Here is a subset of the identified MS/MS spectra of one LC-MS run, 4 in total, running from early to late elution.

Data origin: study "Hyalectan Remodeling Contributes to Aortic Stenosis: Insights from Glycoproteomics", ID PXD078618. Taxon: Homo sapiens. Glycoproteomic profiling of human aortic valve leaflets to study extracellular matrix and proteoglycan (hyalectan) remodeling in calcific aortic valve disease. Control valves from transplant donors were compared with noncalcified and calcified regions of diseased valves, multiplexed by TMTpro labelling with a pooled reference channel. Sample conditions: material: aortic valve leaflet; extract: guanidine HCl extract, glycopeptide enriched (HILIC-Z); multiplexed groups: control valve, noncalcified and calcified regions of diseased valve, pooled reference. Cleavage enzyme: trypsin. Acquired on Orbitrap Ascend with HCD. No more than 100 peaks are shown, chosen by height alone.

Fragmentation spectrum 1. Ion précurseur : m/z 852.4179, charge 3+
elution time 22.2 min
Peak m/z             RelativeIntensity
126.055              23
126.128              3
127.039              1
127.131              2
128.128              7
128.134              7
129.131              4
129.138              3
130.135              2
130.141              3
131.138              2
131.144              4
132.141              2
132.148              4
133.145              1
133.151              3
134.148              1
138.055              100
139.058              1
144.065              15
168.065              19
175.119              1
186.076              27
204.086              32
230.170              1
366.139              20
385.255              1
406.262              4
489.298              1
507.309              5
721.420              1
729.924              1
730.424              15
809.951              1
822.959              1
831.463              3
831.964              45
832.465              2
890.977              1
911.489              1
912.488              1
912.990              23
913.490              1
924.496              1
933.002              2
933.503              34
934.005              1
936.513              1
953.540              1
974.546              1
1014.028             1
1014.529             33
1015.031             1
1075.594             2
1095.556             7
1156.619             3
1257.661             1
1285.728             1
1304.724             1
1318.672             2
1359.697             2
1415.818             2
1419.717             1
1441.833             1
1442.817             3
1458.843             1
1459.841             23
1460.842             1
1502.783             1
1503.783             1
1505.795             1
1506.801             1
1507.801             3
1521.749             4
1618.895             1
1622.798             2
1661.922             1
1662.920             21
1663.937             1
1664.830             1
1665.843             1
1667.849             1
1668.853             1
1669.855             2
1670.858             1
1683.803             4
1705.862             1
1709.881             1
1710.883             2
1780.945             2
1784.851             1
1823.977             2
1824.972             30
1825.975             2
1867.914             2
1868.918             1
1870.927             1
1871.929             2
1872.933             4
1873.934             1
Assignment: [TMTpro]-TTPPTTATPIR, carrying O-linked sugar of composition HexNAc3Hex3 (+1095.397 Da) at an undetermined site [fairly high, 90%]
Ions assigned:
175.119 → y1
385.255 → y3
406.262 → b1
507.309 → b2
1075.594 → b8
1285.728 → b10
936.513 → y9-NH3
138.055 → HexNAc fragment
144.065 → HexNAc fragment
168.065 → HexNAc-2H2O
186.076 → HexNAc-H2O
204.086 → HexNAc
366.139 → HexHexNAc
730.424 → Y0^2+
831.964 → Y1^2+
1459.841 → Y0
1662.920 → Y1
126.128 → reporter
127.131 → reporter
128.128 → reporter
128.134 → reporter
129.131 → reporter
129.138 → reporter
130.135 → reporter
130.141 → reporter
131.138 → reporter
131.144 → reporter
132.141 → reporter
132.148 → reporter
133.145 → reporter
133.151 → reporter
134.148 → reporter
139.058 → HexNAc fragment isotope
832.465 → Y1^2+ isotope
1460.842 → Y0 isotope
1663.937 → Y1 isotope

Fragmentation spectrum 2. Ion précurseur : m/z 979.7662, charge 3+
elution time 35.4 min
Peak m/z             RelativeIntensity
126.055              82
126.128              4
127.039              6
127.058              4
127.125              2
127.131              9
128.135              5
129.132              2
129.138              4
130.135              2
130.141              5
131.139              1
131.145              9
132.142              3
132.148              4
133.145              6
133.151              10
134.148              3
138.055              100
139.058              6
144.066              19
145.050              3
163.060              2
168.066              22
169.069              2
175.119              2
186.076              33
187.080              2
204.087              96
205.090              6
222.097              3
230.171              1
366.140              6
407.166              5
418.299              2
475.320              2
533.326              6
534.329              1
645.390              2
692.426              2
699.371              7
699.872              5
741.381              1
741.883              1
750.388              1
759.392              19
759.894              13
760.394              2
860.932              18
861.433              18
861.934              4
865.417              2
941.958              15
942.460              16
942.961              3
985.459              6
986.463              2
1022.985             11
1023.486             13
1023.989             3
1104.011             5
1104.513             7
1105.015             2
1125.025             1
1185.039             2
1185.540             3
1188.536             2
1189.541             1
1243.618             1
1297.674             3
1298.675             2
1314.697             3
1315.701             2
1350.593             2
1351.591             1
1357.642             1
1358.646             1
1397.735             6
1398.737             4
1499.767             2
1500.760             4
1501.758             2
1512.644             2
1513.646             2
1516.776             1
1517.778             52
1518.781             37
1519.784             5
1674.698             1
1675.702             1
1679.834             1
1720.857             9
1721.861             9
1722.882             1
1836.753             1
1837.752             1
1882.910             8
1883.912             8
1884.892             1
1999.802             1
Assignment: [TMTpro]-LDGSTN[Glycan:HexNAc4Hex5]FTR [fairly high, 90%]
Ions assigned:
175.119 → y1
418.299 → b1
533.326 → b2
138.055 → HexNAc fragment
144.066 → HexNAc fragment
168.066 → HexNAc-2H2O
186.076 → HexNAc-H2O
204.087 → HexNAc
366.140 → HexHexNAc
759.392 → Y1^2+
860.932 → Y2^2+
941.958 → Y3^2+
1022.985 → Y4^2+
1104.011 → Y5^2+
1314.697 → Y0
1517.778 → Y1
1720.857 → Y2
1882.910 → Y3
126.128 → reporter
127.125 → reporter
127.131 → reporter
128.135 → reporter
129.132 → reporter
129.138 → reporter
130.135 → reporter
130.141 → reporter
131.139 → reporter
131.145 → reporter
132.142 → reporter
132.148 → reporter
133.145 → reporter
133.151 → reporter
134.148 → reporter
139.058 → HexNAc fragment isotope
169.069 → HexNAc-2H2O isotope
187.080 → HexNAc-H2O isotope
205.090 → HexNAc isotope
534.329 → b2 isotope
759.894 → Y1^2+ isotope
760.394 → Y1^2+ 2nd isotope
861.433 → Y2^2+ isotope
861.934 → Y2^2+ 2nd isotope
942.460 → Y3^2+ isotope
942.961 → Y3^2+ 2nd isotope
1023.486 → Y4^2+ isotope
1023.989 → Y4^2+ 2nd isotope
1104.513 → Y5^2+ isotope
1105.015 → Y5^2+ 2nd isotope
1315.701 → Y0 isotope
1518.781 → Y1 isotope
1519.784 → Y1 2nd isotope
1721.861 → Y2 isotope
1883.912 → Y3 isotope

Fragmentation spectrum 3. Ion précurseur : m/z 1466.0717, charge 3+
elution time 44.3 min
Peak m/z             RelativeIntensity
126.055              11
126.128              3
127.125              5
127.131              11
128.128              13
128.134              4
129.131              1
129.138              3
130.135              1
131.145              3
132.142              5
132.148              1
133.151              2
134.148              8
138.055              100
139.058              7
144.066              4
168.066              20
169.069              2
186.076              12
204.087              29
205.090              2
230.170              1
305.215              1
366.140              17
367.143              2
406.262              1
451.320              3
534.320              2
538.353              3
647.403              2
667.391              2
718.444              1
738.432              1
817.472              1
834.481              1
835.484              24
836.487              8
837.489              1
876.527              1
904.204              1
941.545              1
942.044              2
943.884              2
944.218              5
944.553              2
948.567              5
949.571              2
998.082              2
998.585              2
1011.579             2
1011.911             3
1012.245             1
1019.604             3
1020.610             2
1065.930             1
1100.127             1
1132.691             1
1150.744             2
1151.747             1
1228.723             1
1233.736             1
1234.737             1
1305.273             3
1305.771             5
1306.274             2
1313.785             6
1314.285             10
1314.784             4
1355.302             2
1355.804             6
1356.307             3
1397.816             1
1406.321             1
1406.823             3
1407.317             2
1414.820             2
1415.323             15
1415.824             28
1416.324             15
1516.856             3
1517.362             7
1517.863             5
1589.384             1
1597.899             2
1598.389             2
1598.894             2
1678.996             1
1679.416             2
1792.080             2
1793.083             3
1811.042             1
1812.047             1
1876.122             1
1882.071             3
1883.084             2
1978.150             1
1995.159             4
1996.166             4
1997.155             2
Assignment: [TMTpro]-TQLAK[TMTpro]NETLALPAESK[TMTpro] plus an N-glycan near 1769 Da; its composition is open, taking the precursor as the M+1 isotope peak [fairly high, 90%]
Ions assigned:
451.320 → y1
538.353 → y2
667.391 → y3
835.484 → y5
948.567 → y6
1019.604 → y7
1132.691 → y8
1233.736 → y9
406.262 → b1
534.320 → b2
647.403 → b3
718.444 → b4
1150.744 → b5
1792.080 → b11
138.055 → HexNAc fragment
144.066 → HexNAc fragment
168.066 → HexNAc-2H2O
186.076 → HexNAc-H2O
204.087 → HexNAc
366.140 → HexHexNAc
943.884 → Y1^3+
1011.579 → Y2^3+
1313.785 → Y0^2+
1415.323 → Y1^2+
1516.856 → Y2^2+
1597.899 → Y3^2+
305.215 → tag ion
126.128 → reporter
127.125 → reporter
127.131 → reporter
128.128 → reporter
128.134 → reporter
129.131 → reporter
129.138 → reporter
130.135 → reporter
131.145 → reporter
132.142 → reporter
132.148 → reporter
133.151 → reporter
134.148 → reporter
139.058 → HexNAc fragment isotope
169.069 → HexNAc-2H2O isotope
205.090 → HexNAc isotope
367.143 → HexHexNAc isotope
836.487 → y5 isotope
837.489 → y5 2nd isotope
944.218 → Y1^3+ isotope
944.553 → Y1^3+ 2nd isotope
949.571 → y6 isotope
1011.911 → Y2^3+ isotope
1012.245 → Y2^3+ 2nd isotope
1020.610 → y7 isotope
1151.747 → b5 isotope
1234.737 → y9 isotope
1314.285 → Y0^2+ isotope
1314.784 → Y0^2+ 2nd isotope
1415.824 → Y1^2+ isotope
1416.324 → Y1^2+ 2nd isotope
1517.362 → Y2^2+ isotope
1517.863 → Y2^2+ 2nd isotope
1598.389 → Y3^2+ isotope
1598.894 → Y3^2+ 2nd isotope
1793.083 → b11 isotope

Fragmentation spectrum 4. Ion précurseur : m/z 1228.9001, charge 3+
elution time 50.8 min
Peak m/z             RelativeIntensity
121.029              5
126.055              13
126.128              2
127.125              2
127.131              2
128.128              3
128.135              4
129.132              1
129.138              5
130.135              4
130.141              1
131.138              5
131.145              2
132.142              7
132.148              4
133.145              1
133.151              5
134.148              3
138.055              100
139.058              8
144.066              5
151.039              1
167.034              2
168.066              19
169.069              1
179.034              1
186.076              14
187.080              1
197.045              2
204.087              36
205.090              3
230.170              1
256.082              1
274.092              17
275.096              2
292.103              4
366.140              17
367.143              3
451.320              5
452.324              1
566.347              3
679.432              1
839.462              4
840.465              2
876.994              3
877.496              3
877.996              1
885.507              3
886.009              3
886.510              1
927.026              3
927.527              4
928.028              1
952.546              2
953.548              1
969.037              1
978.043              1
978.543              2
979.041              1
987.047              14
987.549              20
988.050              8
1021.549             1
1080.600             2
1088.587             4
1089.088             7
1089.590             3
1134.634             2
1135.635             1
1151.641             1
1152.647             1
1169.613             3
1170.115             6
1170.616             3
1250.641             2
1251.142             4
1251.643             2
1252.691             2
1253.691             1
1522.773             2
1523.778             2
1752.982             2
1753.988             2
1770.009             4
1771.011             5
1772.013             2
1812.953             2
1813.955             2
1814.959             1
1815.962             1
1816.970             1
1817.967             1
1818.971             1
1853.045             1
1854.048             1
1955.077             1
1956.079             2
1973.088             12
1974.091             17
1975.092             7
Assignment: [TMTpro]-N[Glycan:HexNAc4Hex5NeuAc1]VTAQIC[Carbamidomethyl]IDK[TMTpro] at M+1 [fairly high, 90%]
Ions assigned:
451.320 → y1
566.347 → y2
679.432 → y3
839.462 → y4
952.546 → y5
1080.600 → y6
1151.641 → y7
1252.691 → y8
138.055 → HexNAc fragment
144.066 → HexNAc fragment
168.066 → HexNAc-2H2O
186.076 → HexNAc-H2O
204.087 → HexNAc
274.092 → NeuAc-H2O
292.103 → NeuAc
366.140 → HexHexNAc
885.507 → Y0^2+
987.047 → Y1^2+
1088.587 → Y2^2+
1169.613 → Y3^2+
1250.641 → Y4^2+
1770.009 → Y0
1973.088 → Y1
126.128 → reporter
127.125 → reporter
127.131 → reporter
128.128 → reporter
128.135 → reporter
129.132 → reporter
129.138 → reporter
130.135 → reporter
130.141 → reporter
131.138 → reporter
131.145 → reporter
132.142 → reporter
132.148 → reporter
133.145 → reporter
133.151 → reporter
134.148 → reporter
139.058 → HexNAc fragment isotope
169.069 → HexNAc-2H2O isotope
187.080 → HexNAc-H2O isotope
205.090 → HexNAc isotope
275.096 → NeuAc-H2O isotope
367.143 → HexHexNAc isotope
452.324 → y1 isotope
840.465 → y4 isotope
886.009 → Y0^2+ isotope
886.510 → Y0^2+ 2nd isotope
953.548 → y5 isotope
987.549 → Y1^2+ isotope
988.050 → Y1^2+ 2nd isotope
1089.088 → Y2^2+ isotope
1089.590 → Y2^2+ 2nd isotope
1152.647 → y7 isotope
1170.115 → Y3^2+ isotope
1170.616 → Y3^2+ 2nd isotope
1251.142 → Y4^2+ isotope
1251.643 → Y4^2+ 2nd isotope
1253.691 → y8 isotope
1771.011 → Y0 isotope
1772.013 → Y0 2nd isotope
1974.091 → Y1 isotope
1975.092 → Y1 2nd isotope